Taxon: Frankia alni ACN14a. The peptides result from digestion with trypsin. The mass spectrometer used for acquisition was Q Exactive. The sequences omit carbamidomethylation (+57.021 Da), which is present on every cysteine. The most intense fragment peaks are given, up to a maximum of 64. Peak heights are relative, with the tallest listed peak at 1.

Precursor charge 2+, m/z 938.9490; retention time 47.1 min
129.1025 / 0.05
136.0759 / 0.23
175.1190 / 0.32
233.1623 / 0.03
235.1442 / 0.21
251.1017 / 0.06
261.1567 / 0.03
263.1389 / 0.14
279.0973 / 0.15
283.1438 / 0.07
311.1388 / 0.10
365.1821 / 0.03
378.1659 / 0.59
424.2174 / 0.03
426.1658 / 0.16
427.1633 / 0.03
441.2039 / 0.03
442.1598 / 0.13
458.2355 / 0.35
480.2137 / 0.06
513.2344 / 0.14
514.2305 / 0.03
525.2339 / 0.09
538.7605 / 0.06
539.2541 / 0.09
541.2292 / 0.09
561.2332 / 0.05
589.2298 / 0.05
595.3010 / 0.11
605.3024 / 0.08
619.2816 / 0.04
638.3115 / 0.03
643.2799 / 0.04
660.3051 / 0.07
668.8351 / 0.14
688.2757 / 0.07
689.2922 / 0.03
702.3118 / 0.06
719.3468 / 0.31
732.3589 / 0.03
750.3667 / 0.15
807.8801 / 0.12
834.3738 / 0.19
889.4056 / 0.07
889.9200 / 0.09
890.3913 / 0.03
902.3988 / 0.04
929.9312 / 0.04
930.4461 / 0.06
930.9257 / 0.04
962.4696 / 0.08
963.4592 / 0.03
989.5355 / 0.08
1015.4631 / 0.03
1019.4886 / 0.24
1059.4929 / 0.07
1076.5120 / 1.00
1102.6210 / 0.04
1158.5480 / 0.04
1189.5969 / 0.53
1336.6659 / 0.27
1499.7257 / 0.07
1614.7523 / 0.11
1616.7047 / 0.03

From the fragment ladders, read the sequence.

For the precursor at m/z 938.9490 in charge state 2+, the neutral mass is 1875.883 Da.

Beginning at water plus a proton (19.018), read the y ions from the C-terminus:
y1 175.1190: +156.1012 = R
y? 458.2355: +283.1165 = possibly P + W
y? 605.3024: +147.0669 = F
y? 719.3468: +114.0444 = N
y? 834.3738: +115.0270 = D
y? 962.4696: +128.0958 = K
y? 1019.4886: +57.0190 = G
y? 1076.5120: +57.0234 = G
y? 1189.5969: +113.0849 = L/I
y? 1336.6659: +147.0690 = F
y? 1499.7257: +163.0598 = Y
y? 1614.7523: +115.0266 = D
Difference between MH+ and the last y ion: 262.14 = possibly V + Y

The b series goes from the N-terminus, and its starting value is a proton (1.007):
b2 263.1389: +262.1316 = possibly V + Y
b3 378.1659: +115.0270 = D
b4 541.2292: +163.0633 = Y
b? 1158.5480: +617.3188 = unidentified residues

Sequence with mass gaps: <gap 262.1316>DYFLGGKDNF<gap 283.1165>R. I and L are not distinguished.

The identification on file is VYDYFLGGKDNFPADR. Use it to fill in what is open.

262.1316 = VY (calculated 262.132)
283.1165 = PAD (calculated 283.117)
Peptide mass: 1875.879 Da (calculated).

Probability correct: 0.99
Peak assignments:
136.0759 → imm. Y
175.1190 → y1
235.1442 → a2
251.1017 → internal YD-CO
263.1389 → b2
279.0973 → internal YD
283.1438 → internal YF-CO
311.1388 → internal YF
378.1659 → b3
426.1658 → internal DYF
442.1598 → internal YDY
458.2355 → y4
513.2344 → a4
538.7605 → y10++
541.2292 → b4
589.2298 → internal YDYF
595.3010 → y11++
605.3024 → y5
668.8351 → y12++
719.3468 → y6
750.3667 → y13++
807.8801 → y14++
834.3738 → y7
889.4056 → y15++
962.4696 → y8
1019.4886 → y9
1059.4929 → y10-NH3
1076.5120 → y10
1158.5480 → b10
1189.5969 → y11
1336.6659 → y12
1499.7257 → y13
1614.7523 → y14